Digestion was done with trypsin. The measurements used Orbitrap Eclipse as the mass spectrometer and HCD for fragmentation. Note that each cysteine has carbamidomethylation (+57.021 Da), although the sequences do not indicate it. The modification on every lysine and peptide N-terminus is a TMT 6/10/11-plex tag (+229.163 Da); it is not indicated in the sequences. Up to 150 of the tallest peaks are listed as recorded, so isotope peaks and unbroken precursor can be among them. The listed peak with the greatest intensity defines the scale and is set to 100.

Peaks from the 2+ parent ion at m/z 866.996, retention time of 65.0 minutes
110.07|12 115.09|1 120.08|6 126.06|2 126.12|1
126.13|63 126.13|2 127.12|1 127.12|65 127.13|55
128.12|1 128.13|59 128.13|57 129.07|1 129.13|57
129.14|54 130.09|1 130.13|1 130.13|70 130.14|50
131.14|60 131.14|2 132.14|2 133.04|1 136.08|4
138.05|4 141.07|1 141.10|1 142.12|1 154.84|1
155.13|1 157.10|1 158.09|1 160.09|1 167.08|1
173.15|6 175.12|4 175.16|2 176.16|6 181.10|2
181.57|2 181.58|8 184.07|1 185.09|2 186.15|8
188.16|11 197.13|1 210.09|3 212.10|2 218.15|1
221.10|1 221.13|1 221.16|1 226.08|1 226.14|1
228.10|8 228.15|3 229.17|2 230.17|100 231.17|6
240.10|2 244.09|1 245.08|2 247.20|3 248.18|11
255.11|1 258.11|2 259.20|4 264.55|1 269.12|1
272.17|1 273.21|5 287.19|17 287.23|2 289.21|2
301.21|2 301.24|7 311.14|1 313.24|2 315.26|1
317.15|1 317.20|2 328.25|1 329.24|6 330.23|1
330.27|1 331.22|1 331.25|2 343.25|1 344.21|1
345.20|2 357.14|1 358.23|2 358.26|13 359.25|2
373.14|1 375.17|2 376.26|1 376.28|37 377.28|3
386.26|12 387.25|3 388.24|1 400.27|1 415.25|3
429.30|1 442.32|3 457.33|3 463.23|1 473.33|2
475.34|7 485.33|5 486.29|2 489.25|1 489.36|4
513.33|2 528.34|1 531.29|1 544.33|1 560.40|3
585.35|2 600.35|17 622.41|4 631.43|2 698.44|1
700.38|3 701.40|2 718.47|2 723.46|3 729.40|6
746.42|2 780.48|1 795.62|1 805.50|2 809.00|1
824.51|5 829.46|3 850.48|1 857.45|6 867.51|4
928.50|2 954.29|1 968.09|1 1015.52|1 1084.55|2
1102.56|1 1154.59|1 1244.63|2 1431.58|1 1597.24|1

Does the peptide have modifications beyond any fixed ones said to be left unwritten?
The answer is no.

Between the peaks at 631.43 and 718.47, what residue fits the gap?
A residue mass of 87.03, that of serine (S), matches the observed gap of 87.04.

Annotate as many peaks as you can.
mz,ion
230.17,tag ion
130.13,reporter
127.12,reporter
126.13,reporter
131.14,reporter
128.13,reporter
129.13,reporter
128.13,reporter
127.13,reporter
129.14,reporter
130.14,reporter
376.28,y1+
600.35,b4+
287.19,b1+
358.26,a2+
386.26,b2+
729.40,b5+
231.17,tag ion iso1
857.45,b6+
485.33,b3+
259.20,a1+
489.36,y2+
560.40,y3+
829.46,a6+
377.28,y1+ iso1
457.33,a3+
718.47,y5+
359.25,y1-NH3+
928.50,b7+
1244.63,b11+
1084.55,b9-H2O+
132.14,reporter iso1
126.13,reporter
131.14,reporter
805.50,y6+
631.43,y4+
1102.56,b9+
373.14,DEQ internal
1015.52,b8+
126.12,reporter
127.12,reporter
128.12,reporter
317.15,ASSA internal
130.13,reporter

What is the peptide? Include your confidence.
GVVDEQASSAALK 0.99